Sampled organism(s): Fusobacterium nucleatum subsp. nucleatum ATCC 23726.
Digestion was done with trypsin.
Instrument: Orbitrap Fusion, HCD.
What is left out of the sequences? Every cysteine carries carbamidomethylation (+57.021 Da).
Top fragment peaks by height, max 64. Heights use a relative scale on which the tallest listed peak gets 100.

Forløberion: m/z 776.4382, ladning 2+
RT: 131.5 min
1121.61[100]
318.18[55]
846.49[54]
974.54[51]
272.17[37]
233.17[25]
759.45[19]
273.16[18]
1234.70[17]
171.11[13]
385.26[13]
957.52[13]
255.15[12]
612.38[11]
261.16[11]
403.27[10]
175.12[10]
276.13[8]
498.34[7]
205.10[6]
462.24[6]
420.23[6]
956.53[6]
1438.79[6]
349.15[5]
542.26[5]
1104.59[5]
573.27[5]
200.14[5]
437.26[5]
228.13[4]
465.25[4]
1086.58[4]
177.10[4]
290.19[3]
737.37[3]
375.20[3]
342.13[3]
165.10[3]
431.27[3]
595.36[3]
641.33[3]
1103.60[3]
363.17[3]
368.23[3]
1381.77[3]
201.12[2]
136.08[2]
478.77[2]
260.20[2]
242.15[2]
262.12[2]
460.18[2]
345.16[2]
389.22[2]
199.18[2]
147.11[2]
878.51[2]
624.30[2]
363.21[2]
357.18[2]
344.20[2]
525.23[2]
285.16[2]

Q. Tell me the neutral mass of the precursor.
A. The m/z less the proton mass (1.00728), all multiplied by 2, is 1550.862 Da.

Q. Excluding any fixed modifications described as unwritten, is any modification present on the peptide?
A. No, none to report.

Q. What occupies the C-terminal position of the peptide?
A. Arginine [R].

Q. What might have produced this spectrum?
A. IGFIFQSFNLLPR - confident

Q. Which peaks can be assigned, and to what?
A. 171.11 b2, 175.12 y1, 177.10 internal GF-CO, 205.10 internal GF, 233.17 internal FI-CO, 255.15 y2-NH3, 261.16 internal FI, 262.12 internal FN, 272.17 y2, 276.13 internal FQ, 290.19 a3, 318.18 b3, 345.16 internal FQS-H2O, 349.15 internal SFN, 363.17 internal FQS, 368.23 y3-NH3, 375.20 internal FNL, 385.26 y3, 389.22 internal IFQ, 403.27 a4, 431.27 b4, 462.24 internal SFNL, 465.25 internal GFIF, 478.77 y8-H2O(2+), 498.34 y4, 595.36 y5-NH3, 612.38 y5, 759.45 y6, 846.49 y7, 956.53 y8-H2O, 957.52 y8-NH3, 974.54 y8, 1103.60 y9-H2O, 1104.59 y9-NH3, 1121.61 y9, 1234.70 y10, 1381.77 y11, 1438.79 y12
Probable second peptide in the scan: NLENAVILQPNEIGVYWLLK (3+), giving 147.11 y1, 228.13 b2, 260.20 y2, 357.18 b3, 542.26 b5, 641.33 b6, 878.51 y7